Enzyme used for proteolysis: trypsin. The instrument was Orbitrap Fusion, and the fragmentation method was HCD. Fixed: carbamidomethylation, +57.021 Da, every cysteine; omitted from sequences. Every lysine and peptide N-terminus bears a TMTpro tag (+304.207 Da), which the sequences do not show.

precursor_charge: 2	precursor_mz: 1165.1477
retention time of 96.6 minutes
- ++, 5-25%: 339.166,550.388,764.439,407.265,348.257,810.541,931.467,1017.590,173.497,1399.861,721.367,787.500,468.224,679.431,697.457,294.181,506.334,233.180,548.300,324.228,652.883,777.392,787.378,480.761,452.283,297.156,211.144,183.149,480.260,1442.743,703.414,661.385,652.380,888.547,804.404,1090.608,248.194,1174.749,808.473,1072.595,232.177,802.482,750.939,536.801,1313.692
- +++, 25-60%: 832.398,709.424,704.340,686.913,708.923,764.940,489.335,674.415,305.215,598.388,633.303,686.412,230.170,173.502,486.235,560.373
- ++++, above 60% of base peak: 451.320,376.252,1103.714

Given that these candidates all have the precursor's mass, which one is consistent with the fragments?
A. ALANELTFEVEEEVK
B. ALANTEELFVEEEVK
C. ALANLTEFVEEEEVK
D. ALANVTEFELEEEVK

Answer: C
b and y ions matched: 9 for A, 8 for B, 12 for C and 8 for D.

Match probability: 99%
Annotation: 305.215 (tag ion) | 348.257 (a1) | 376.252 (b1) | 451.320 (y1) | 489.335 (b2) | 550.388 (y2) | 560.373 (b3) | 674.415 (b4) | 679.431 (y3) | 721.367 (y9++) | 787.500 (b5) | 808.473 (y4) | 888.547 (b6) | 1017.590 (b7)